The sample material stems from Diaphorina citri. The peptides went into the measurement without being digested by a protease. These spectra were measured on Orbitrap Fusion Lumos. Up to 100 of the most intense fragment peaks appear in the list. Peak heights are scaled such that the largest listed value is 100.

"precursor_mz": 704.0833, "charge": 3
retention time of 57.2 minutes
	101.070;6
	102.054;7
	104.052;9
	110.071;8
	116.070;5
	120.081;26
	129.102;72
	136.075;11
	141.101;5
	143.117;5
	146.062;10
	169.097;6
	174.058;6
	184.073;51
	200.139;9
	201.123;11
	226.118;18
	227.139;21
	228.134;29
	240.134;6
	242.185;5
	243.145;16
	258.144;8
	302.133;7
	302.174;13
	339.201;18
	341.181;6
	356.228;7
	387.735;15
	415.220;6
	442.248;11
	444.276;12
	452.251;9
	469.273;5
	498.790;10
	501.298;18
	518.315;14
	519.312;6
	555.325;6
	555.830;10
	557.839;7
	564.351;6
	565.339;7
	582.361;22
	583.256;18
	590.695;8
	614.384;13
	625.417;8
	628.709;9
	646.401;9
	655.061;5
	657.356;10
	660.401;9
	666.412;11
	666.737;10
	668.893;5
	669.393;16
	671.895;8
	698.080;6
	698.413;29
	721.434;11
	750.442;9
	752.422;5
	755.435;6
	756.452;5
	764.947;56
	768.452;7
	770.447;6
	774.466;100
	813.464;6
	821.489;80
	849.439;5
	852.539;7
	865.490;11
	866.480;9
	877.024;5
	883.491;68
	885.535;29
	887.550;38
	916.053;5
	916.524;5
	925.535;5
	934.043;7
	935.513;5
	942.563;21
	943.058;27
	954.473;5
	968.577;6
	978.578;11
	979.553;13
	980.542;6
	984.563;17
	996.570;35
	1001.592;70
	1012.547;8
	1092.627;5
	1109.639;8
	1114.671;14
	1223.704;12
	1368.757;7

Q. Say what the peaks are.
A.
518.315: y4
646.401: y5
774.466: y7
387.735: y7^2
887.550: y8
444.276: y8^2
1001.592: y9
501.298: y9^2
1114.671: y10
557.839: y10^2
614.384: y11^2
671.895: y12^2
721.434: y13^2
764.947: y14^2
821.489: y15^2
885.535: y16^2
590.695: y16^3
942.563: y17^2
628.709: y17^3
227.139: b2
341.181: b3
469.273: b4
582.361: b5
669.393: b6
768.452: b7
883.491: b8
442.248: b8^2
996.570: b9
498.790: b9^2
1109.639: b10
555.325: b10^2
1223.704: b11
668.893: b12^2
984.563: y9-NH3
877.024: y16-NH3^2
934.043: y17-NH3^2
452.251: b4-NH3
564.351: b5-H2O
565.339: b5-NH3
750.442: b7-H2O
865.490: b8-H2O
978.578: b9-H2O
979.553: b9-NH3
1092.627: b10-NH3
916.053: b17-NH3^2
968.577: a9
698.080: precursor-H2O^3
698.413: precursor-NH3^3
200.139: internal-LN-CO
201.123: internal-LS
228.134: internal-LN
242.185: internal-KL
243.145: internal-NK
302.133: internal-SVD
356.228: internal-LNK
415.220: internal-LSVD
104.052: Imm-M
943.058: y17^2 isotope

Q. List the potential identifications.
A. [Acetyl]-ALNKLSVDLLNLAGKRVLM
Chance of being right: 99%